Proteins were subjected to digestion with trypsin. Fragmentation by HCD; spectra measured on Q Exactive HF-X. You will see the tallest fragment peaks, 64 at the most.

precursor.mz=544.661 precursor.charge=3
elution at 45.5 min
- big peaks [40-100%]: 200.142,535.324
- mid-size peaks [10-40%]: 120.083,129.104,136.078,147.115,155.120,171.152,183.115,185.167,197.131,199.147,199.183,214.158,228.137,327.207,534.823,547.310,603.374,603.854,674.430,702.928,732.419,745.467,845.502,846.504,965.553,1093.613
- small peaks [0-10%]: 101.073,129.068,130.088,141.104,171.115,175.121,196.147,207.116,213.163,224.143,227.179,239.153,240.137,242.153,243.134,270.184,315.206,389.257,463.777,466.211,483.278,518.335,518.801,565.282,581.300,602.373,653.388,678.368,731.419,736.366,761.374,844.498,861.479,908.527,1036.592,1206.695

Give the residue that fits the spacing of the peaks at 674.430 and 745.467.
That is a gap of 71.037, so it matches alanine (A) (residue mass 71.037).

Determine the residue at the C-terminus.
Lysine [K].

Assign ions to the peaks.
[(147.115, "y1 +K"), (518.335, "y5"), (674.430, "y7 +GV"), (745.467, "y8 +A"), (908.527, "y9 +Y"), (965.553, "y10 +G"), (483.278, "y10²⁺"), (1036.592, "y11 +A"), (518.801, "y11²⁺"), (1093.613, "y12 +G"), (547.310, "y12²⁺"), (1206.695, "y13 +I"), (603.854, "y13²⁺"), (653.388, "y14²⁺ +V"), (702.928, "y15²⁺ +V"), (228.137, "b2 +NI"), (327.207, "b3 +V"), (129.104, "y1-H2O"), (130.088, "y1-NH3"), (200.142, "a2"), (101.073, "int. GA-CO"), (129.068, "int. GA"), (171.115, "int. IG"), (171.152, "int. VV-CO"), (185.167, "int. IV-CO"), (199.147, "int. VV"), (213.163, "int. IV"), (270.184, "int. VIG"), (136.078, "Imm-Y")]

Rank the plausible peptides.
NIVVIGAGYAGVAATKK
Estimated probability: 99%
Other possibilities: n/a
Apparently also in the isolation window: QILENVTLR/2 at m/z 543.33, with y1 175.121, b2 242.153, y3 389.257, y5 602.373, y6 731.419, y7 844.498